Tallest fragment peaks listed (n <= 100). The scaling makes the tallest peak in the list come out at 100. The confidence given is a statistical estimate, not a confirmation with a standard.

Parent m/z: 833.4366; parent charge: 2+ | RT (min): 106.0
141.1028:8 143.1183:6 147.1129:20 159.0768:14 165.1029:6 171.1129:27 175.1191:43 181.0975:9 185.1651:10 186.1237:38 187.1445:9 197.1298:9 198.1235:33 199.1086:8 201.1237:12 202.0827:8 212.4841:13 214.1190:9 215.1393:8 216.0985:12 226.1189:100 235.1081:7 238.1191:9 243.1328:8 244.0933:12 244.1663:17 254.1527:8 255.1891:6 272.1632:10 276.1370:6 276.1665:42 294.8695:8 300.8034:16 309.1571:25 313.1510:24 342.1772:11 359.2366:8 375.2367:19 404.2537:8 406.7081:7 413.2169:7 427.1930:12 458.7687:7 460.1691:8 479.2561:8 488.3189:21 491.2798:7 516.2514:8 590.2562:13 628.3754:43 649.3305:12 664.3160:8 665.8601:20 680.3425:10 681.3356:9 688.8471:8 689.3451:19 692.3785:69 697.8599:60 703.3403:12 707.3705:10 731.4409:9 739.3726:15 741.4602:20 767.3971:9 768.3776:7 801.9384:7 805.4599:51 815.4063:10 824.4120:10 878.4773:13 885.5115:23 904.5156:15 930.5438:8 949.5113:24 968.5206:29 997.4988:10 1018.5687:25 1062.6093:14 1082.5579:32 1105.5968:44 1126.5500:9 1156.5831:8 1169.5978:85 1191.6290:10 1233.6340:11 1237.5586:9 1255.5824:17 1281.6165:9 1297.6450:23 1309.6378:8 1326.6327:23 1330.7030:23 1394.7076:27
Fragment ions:
- 175.1191: y1 +R
- 276.1665: y2 +T
- 375.2367: y3 +V
- 488.3189: y4 +L
- 692.3785: y6 +GM(ox)
- 805.4599: y7 +L
- 968.5206: y8 +Y
- 1082.5579: y9 +N
- 1169.5978: y10 +S
- 1297.6450: y11 +Q
- 649.3305: y11^2
- 1394.7076: y12 +P
- 697.8599: y12^2
- 171.1129: b2 +LG
- 272.1632: b3 +T
- 628.3754: y6-CH4SO
- 741.4602: y7-CH4SO
- 1018.5687: y9-CH4SO
- 1105.5968: y10-CH4SO
- 1330.7030: y12-CH4SO
- 665.8601: y12-CH4SO^2
- 688.8471: y12-H2O^2
- 689.3451: y12-NH3^2
- 739.3726: y13-H2O^2
- 768.3776: y14-NH3^2
- 254.1527: b3-H2O
- 479.2561: b5-H2O
- 680.3425: b7-H2O
- 143.1183: a2
- 244.1663: a3
- 313.1510: internal PQS
- 427.1930: internal PQSN
- 590.2562: internal PQSNY
- 703.3403: internal PQSNYL
Proposed sequence: LGTPQSNYLGM(ox)LVTR
Confidence in the match: secure
Modifications: oxidation on M11
Intensity explained: 53%
Source protein: Peroxisomal acyl-coenzyme A oxidase 2 (Acox2, P97562)
Position in protein: 283-297
Organism: Rattus norvegicus
Precursor neutral mass: 1664.859 Da

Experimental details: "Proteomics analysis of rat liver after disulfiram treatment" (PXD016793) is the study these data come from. The sample is from Rattus norvegicus. Recorded for this sample: strain: Sprague-Dawley; material: liver; treatment: none (standard diet alone); dose: 0 mg/kg body weight; medium: standard diet; time: 12 weeks. Enzyme used for proteolysis: trypsin. Measured on Q Exactive (HCD).